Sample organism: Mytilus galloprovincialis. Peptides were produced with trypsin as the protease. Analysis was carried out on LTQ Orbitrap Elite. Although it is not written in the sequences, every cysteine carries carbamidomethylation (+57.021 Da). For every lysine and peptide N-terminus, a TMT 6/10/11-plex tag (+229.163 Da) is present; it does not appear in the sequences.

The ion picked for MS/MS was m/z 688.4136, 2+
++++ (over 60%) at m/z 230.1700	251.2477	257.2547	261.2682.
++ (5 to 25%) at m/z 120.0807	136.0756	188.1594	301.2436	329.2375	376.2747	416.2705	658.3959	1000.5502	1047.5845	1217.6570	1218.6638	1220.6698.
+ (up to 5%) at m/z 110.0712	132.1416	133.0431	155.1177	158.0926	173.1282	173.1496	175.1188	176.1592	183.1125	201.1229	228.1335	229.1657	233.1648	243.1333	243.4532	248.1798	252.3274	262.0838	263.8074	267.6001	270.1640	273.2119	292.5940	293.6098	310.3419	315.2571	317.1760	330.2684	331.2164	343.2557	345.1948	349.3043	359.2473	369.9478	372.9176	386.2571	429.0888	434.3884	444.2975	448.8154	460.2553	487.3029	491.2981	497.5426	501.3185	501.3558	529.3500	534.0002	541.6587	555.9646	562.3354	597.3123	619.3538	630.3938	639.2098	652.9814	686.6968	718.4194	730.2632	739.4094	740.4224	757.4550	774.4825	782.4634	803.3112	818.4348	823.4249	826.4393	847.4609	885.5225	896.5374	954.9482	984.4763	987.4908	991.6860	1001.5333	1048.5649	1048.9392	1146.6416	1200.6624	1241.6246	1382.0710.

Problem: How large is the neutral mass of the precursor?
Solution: With 1.00728 as the proton mass, (m/z − 1.00728) × 2 = 1374.813 Da.

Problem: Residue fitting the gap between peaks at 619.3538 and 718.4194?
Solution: For a gap of 99.0656, the match is valine (V), with residue mass 99.0684.

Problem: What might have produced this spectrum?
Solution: {"VSLEVQDK": 0.99}

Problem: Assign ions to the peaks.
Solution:
230.1700 → tag ion
376.2747 → y1
658.3959 → b4
1047.5845 → y7
301.2436 → a1
329.2375 → b1
1000.5502 → b7
416.2705 → b2
718.4194 → y4
757.4550 → b5
619.3538 → y3
529.3500 → b3
491.2981 → y2
847.4609 → y5
501.3558 → a3
359.2473 → y1-NH3
885.5225 → b6

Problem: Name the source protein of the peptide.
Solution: Fibronectin type-III domain-containing protein (MGAL_10B059173, A0A8B6HQB7), residues 408 to 415.